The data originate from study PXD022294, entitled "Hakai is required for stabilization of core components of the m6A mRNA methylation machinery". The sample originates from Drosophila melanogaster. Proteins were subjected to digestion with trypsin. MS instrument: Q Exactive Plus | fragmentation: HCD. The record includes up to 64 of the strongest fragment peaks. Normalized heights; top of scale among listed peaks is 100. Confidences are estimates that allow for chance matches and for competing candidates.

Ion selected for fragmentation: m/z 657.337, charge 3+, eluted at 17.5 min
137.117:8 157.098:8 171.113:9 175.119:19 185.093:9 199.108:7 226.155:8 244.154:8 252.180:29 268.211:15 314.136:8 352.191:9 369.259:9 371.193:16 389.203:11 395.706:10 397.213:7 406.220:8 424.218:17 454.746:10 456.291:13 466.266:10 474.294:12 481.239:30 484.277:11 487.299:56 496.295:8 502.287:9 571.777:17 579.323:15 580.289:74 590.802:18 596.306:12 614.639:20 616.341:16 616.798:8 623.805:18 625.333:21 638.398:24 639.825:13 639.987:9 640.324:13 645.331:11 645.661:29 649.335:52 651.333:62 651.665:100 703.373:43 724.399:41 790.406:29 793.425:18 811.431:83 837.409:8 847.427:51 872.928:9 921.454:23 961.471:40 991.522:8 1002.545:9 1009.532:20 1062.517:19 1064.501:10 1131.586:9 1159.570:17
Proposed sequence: KPAAQEVSPTNGSSEPSKR
Certainty: confident
Matched intensity: 74% | Order not shown by the fragments: A4-E6, P16-K18
Annotated peaks:
  651.665 p-NH3³⁺
  811.431 b8
  580.289 y11²⁺
  651.333 p-H2O³⁺
  487.299 y4
  847.427 y8
  703.373 y6
  724.399 b7
  961.471 y9
  481.239 y9²⁺
  790.406 y7
  921.454 y18²⁺
  625.333 b6
  614.639 y18³⁺
  1009.532 b10
  1062.517 y10
  175.119 y1
  590.802 b12²⁺
  623.805 y12²⁺
  793.425 b8-H2O
  1159.570 y11
  571.777 y11-NH3²⁺
  424.218 y8²⁺
  616.341 y5
  596.306 PAAQEV internal
  454.746 b9²⁺
  395.706 y7²⁺
  872.928 y17²⁺
  352.191 y6²⁺
  185.093 SP internal
  171.113 PT-CO internal
  406.220 b8²⁺
  837.409 y16²⁺
  157.098 SP-CO internal
  244.154 y4²⁺
  226.155 b2
  314.136 SEP internal
  991.522 b10-H2O
  397.213 b8-H2O²⁺
  199.108 PT internal